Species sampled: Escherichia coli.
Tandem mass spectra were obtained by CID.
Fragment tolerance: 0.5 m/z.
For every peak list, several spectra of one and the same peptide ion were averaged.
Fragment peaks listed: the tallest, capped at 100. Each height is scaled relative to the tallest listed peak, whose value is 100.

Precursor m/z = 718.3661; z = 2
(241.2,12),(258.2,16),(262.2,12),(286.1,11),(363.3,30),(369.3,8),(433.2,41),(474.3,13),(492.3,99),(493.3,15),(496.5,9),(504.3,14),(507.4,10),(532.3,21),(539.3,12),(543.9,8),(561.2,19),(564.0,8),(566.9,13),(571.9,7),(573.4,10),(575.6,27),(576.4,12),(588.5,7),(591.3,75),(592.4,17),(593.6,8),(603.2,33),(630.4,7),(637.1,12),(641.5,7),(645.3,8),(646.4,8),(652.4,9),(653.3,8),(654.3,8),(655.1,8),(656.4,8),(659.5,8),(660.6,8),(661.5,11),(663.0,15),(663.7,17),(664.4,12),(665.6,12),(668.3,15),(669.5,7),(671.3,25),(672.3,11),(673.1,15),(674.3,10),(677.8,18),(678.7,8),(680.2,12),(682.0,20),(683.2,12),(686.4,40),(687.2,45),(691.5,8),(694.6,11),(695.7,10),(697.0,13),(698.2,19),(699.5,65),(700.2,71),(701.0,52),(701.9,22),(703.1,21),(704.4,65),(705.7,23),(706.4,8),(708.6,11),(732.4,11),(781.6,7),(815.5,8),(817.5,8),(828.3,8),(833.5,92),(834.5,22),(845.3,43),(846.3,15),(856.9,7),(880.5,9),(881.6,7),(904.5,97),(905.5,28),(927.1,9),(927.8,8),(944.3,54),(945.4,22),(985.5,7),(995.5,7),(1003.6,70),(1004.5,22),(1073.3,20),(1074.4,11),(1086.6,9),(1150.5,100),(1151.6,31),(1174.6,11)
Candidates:
1. WVM[Oxidation]VAELVETSR, probability 99%
Molecular formula: C63H102N16O20S
Bonds covered: 9 of 11
Protein match: ATP-dependent RNA helicase HrpA (hrpA, P43329)
Protein positions: 667-678
Fragment annotation: 258.2 a2+, 262.2 y2+, 286.1 b2+, 363.3 y3+, 433.2 b3+, 492.3 y4+, 493.3 y4+ isotope, 504.3 a4+, 532.3 b4+, 591.3 y5+, 592.4 y5+ isotope, 603.2 b5+, 704.4 y6+, 732.4 b6+, 815.5 y7-H2O+, 817.5 a7+, 833.5 y7+, 834.5 y7+ isotope, 845.3 b7+, 846.3 b7+ isotope, 904.5 y8+, 905.5 y8+ isotope, 944.3 b8+, 945.4 b8+ isotope, 985.5 y9-H2O+, 1003.6 y9+, 1004.5 y9+ isotope, 1150.5 y10+, 1151.6 y10+ isotope, 1174.6 b10+